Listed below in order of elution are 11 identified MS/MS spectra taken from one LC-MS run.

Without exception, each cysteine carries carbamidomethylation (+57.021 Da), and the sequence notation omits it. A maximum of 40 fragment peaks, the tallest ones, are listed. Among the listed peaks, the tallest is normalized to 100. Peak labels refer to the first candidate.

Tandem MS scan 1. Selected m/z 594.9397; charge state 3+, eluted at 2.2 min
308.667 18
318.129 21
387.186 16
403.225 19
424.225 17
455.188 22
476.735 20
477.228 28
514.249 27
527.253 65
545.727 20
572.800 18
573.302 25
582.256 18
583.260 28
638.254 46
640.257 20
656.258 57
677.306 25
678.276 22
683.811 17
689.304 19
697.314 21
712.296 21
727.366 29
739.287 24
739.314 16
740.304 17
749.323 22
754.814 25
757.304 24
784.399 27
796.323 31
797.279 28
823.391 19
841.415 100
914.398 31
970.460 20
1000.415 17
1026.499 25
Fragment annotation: 527.253 = y5, 727.366 = y7, 784.399 = y8, 841.415 = y9, 1026.499 = y11, 455.188 = b4, 656.258 = b6, 757.304 = b7, 697.314 = b14++, 754.814 = b15++, 823.391 = y9-H2O, 476.735 = y10-NH3++, 638.254 = b6-H2O, 739.314 = b7-H2O, 796.323 = b8-H2O, 318.129 = int(STE)
Top candidate: HSTENSTGQGGSLHDAGK
Conf.: very high, 99%
Not ruled out: -
Calculated monoisotopic mass: 1781.7929 Da
Protein's organism: Mus musculus

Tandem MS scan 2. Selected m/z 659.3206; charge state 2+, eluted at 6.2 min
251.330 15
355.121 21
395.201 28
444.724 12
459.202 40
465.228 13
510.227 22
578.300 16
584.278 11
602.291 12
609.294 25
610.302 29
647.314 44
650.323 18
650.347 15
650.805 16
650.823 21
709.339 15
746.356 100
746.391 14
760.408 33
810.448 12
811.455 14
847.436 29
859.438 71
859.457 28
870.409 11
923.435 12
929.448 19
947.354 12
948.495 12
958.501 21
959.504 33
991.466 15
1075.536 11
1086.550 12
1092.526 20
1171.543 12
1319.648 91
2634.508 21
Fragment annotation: 395.201 = y3, 510.227 = y4, 609.294 = y5, 746.356 = y6, 859.438 = y7, 958.501 = y8, 459.202 = b4, 709.339 = b6, 923.435 = b8, 650.805 = prec-NH3++
Top candidate: CAQVLHVDYGR
Conf.: very high, 99%
Not ruled out: -
Calculated monoisotopic mass: 1316.6296 Da
Protein's organism: Mus musculus

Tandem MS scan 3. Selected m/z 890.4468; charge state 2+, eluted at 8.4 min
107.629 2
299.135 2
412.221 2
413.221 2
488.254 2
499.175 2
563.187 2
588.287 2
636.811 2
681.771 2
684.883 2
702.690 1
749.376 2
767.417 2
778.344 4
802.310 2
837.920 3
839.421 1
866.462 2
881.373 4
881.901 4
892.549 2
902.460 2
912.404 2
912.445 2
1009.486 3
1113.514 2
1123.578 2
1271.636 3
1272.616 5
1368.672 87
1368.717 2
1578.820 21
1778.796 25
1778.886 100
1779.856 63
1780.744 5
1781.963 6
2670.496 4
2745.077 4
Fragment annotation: 1271.636 = y12, 1368.672 = y13, 1578.820 = y15, 299.135 = b3, 412.221 = b4
Top candidate: NSPLPPPEASESLAQSR
Conf.: high, 90%
Not ruled out: -
Calculated monoisotopic mass: 1778.8799 Da
Protein's organism: Mus musculus

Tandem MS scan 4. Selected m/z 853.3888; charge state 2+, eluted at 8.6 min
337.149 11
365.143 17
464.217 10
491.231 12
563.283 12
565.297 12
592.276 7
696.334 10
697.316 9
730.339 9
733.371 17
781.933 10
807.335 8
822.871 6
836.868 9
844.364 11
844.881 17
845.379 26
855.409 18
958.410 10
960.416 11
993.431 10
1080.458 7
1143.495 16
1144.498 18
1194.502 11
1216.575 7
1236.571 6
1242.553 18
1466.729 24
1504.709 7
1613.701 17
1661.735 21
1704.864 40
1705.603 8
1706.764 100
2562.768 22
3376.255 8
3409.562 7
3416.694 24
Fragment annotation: 565.297 = y5, 958.410 = y8, 1143.495 = y10, 1242.553 = y11, 1504.709 = y13, 365.143 = b3, 464.217 = b4, 563.283 = b5, 730.339 = b7-H2O, 337.149 = a3, 844.881 = prec-NH3++, 845.379 = prec-NH3++ isotope, 1144.498 = y10 isotope
Top candidate: NSYVVGQYDDPASYK
Conf.: high, 90%
Not ruled out: -
Calculated monoisotopic mass: 1704.7631 Da
Protein's organism: Mus musculus

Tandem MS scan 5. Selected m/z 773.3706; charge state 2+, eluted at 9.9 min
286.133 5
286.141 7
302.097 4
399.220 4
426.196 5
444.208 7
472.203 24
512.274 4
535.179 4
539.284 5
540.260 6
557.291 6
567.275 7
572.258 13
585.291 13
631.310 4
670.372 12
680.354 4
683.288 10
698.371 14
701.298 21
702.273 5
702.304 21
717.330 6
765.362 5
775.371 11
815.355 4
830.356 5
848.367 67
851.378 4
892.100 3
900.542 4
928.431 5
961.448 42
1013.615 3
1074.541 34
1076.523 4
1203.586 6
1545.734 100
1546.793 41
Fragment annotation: 572.258 = y5, 701.298 = y6, 848.367 = y7, 961.448 = y8, 1074.541 = y9, 1203.586 = y10, 286.141 = b3, 472.203 = b5, 585.291 = b6, 698.371 = b7, 683.288 = y6-H2O, 830.356 = y7-H2O, 567.275 = b6-H2O, 680.354 = b7-H2O, 444.208 = a5, 557.291 = a6, 670.372 = a7, 1545.734 = prec, 302.097 = int(DGE)
Top candidate: LGDGELLFECAGHK
Conf.: very high, 99%
Not ruled out: -
Calculated monoisotopic mass: 1544.7293 Da
Protein's organism: Mus musculus

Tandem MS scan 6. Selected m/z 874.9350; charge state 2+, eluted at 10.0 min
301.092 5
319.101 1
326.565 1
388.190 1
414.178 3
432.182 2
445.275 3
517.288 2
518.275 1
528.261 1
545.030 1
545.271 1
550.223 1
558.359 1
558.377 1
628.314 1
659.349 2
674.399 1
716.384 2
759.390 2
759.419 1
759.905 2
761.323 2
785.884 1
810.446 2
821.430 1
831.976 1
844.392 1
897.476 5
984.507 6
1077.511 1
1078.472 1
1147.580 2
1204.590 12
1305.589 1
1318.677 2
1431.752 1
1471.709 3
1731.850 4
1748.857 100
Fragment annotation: 445.275 = y4, 558.359 = y5, 810.446 = y7, 897.476 = y8, 984.507 = y9, 1147.580 = y10, 1204.590 = y11, 659.349 = y12++, 759.390 = y14++, 319.101 = b3, 545.271 = b5, 301.092 = b3-H2O, 414.178 = b4-H2O, 1748.857 = prec
Top candidate: ACSLLGYSSHDLIGQK
Conf.: very high, 99%
Not ruled out: -
Calculated monoisotopic mass: 1747.8563 Da
Protein's organism: Mus musculus

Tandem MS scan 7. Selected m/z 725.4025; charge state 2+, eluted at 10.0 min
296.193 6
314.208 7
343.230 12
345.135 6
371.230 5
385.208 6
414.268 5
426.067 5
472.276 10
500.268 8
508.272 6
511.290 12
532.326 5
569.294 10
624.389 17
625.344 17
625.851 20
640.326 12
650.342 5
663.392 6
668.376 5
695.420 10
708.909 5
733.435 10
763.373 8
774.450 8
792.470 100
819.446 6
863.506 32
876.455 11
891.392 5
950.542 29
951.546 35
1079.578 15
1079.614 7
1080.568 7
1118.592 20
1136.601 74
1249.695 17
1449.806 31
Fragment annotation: 511.290 = y4, 624.389 = y5, 695.420 = y6, 792.470 = y7, 863.506 = y8, 950.542 = y9, 1079.578 = y10, 1136.601 = y11, 1249.695 = y12, 625.344 = y12++, 314.208 = b3, 371.230 = b4, 500.268 = b5, 1118.592 = y11-H2O, 296.193 = b3-H2O, 569.294 = b6-H2O, 640.326 = b7-H2O, 472.276 = a5, 1449.806 = prec, 532.326 = int(PALHL), 625.851 = y12++ isotope, 951.546 = y9 isotope
Top candidate: SLLGESAPALHLNK
Conf.: very high, 99%
Not ruled out: -
Calculated monoisotopic mass: 1448.7987 Da
Protein's organism: Mus musculus

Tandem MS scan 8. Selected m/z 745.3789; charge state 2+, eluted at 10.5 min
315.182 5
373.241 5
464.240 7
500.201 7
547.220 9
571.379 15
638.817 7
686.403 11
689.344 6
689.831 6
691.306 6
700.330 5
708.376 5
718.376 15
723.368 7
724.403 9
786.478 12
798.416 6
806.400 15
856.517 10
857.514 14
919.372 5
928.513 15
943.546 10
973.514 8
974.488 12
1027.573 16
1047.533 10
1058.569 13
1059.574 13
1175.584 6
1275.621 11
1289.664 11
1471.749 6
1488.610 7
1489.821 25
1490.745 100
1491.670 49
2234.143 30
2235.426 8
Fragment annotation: 571.379 = y5, 686.403 = y6, 856.517 = y8, 943.546 = y9, 1058.569 = y10, 1275.621 = y12, 547.220 = b5, 919.372 = b9, 1059.574 = y10 isotope
Top candidate: ITGCDSAVDLTLPK
Conf.: high, 90%
Not ruled out: -
Calculated monoisotopic mass: 1488.7494 Da
Protein's organism: Mus musculus

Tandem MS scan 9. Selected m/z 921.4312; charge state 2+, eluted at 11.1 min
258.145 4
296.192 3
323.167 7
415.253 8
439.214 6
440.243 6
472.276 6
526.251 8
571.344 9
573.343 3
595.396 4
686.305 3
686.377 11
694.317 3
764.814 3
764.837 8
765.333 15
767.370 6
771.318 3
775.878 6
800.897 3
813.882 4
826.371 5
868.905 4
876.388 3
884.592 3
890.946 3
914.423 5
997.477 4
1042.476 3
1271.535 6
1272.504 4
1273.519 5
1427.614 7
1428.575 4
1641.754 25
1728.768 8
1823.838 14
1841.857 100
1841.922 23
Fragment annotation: 439.214 = y3, 526.251 = y4, 826.371 = y6, 1271.535 = y10, 1427.614 = y12, 764.837 = y13++, 1641.754 = y14, 1728.768 = y15, 415.253 = b4, 472.276 = b5, 571.344 = b6, 686.377 = b7, 258.145 = y2-H2O, 694.317 = y5-H2O, 296.192 = b3-H2O, 1841.857 = prec
Top candidate: ISLTGVDDNTNWSYEK
Conf.: very high, 99%
Not ruled out: -
Calculated monoisotopic mass: 1840.8479 Da
Protein's organism: Mus musculus

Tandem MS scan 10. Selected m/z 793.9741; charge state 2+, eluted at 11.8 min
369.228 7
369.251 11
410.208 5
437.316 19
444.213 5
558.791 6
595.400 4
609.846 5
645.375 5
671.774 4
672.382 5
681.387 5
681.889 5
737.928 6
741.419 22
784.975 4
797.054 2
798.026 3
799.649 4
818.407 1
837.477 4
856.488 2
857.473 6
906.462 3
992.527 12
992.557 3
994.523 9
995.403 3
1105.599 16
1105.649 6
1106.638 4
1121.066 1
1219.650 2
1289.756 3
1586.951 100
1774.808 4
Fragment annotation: 741.419 = y6, 992.527 = y8, 1105.599 = y9, 609.846 = y10++, 1289.756 = y11, 645.375 = y11++, 369.251 = b4, 672.382 = y12-NH3++, 784.975 = prec-H2O++
Top candidate: LLAALLHNPQLVER
Conf.: high, 90%
Not ruled out: -
Calculated monoisotopic mass: 1585.9304 Da
Protein's organism: Mus musculus

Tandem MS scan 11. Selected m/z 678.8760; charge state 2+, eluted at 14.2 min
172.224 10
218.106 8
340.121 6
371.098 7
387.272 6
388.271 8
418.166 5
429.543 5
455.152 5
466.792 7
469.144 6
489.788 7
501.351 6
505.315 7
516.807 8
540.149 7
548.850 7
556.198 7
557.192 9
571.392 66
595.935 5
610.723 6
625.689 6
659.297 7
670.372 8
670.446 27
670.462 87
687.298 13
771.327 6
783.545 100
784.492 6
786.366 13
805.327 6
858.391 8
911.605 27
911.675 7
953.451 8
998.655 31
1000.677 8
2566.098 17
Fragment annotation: 387.272 = y3, 571.392 = y5, 670.462 = y6, 783.545 = y7, 911.605 = y8, 687.298 = b6, 786.366 = b7, 556.198 = b5-H2O, 953.451 = b9-NH3, 659.297 = a6, 670.372 = prec-NH3++
Top candidate: DENSQLVAIVLR
Conf.: very high, 99%
Not ruled out: -
Calculated monoisotopic mass: 1355.7409 Da
Protein's organism: Mus musculus

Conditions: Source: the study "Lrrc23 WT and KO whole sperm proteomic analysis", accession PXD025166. The sample was prepared from Mus musculus. The study asks how loss of LRRC23, a protein needed to stabilise the sperm axoneme, changes the sperm proteome. Whole sperm from Lrrc23 wild-type and knockout mice were compared by label-free proteomics, one run per genotype. Sperm lysed in 6 M urea, methanol-chloroform precipitation, Rapigest, DTT reduction, iodoacetamide alkylation, in-solution trypsin digestion, C18 tip cleanup; nanoLC C18 18-min gradient on timsTOF Pro, positive mode. Conditions of this sample: material: sperm; genotype: wild type; extract: urea lysate, trypsin digest. Digestion enzyme: trypsin. MS instrument: timsTOF Pro.